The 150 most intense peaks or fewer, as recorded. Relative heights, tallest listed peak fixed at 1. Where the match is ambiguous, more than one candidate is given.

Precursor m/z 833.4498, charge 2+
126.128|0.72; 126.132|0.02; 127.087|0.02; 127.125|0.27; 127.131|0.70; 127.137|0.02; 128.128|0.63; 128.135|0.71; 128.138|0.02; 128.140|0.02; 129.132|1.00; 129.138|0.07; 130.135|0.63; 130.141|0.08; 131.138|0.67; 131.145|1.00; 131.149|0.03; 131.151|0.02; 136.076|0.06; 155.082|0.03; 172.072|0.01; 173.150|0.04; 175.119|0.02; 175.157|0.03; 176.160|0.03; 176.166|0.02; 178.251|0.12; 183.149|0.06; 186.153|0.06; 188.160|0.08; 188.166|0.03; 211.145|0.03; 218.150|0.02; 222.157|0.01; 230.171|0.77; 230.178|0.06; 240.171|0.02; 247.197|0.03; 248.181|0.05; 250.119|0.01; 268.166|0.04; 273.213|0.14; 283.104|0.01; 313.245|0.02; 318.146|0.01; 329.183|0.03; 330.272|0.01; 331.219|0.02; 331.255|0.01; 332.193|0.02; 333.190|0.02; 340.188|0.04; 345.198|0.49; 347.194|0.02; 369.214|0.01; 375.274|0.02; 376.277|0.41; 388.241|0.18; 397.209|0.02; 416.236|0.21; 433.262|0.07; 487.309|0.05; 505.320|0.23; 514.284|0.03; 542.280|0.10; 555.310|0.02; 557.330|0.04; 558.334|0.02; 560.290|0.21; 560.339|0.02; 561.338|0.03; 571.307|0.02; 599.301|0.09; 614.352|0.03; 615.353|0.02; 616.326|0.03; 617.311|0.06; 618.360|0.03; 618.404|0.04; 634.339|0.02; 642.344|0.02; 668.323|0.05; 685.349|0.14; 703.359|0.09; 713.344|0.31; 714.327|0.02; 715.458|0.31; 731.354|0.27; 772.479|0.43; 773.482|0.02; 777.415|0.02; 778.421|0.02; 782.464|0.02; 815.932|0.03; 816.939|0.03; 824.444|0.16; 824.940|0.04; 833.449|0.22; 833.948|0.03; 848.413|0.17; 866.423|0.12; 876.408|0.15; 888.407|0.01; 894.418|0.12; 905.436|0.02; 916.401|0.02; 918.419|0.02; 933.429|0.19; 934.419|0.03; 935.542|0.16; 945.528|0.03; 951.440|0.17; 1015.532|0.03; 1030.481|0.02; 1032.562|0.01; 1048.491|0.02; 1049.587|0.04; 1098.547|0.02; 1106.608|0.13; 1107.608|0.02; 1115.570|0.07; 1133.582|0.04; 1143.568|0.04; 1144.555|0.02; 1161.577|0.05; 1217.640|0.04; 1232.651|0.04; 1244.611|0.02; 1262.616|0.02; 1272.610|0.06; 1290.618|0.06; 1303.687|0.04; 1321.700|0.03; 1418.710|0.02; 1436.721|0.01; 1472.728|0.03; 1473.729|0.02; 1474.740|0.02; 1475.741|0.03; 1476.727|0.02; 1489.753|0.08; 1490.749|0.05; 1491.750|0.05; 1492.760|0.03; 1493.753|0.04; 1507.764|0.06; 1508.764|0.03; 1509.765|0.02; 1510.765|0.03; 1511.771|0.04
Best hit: no confident match
Measured neutral mass: 1664.885 Da

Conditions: Sampled organism(s): Desulfitobacterium hafniense DCB-2. The proteins underwent trypsin digestion. The instrument in this experiment was Orbitrap Fusion Lumos; ions were fragmented by HCD.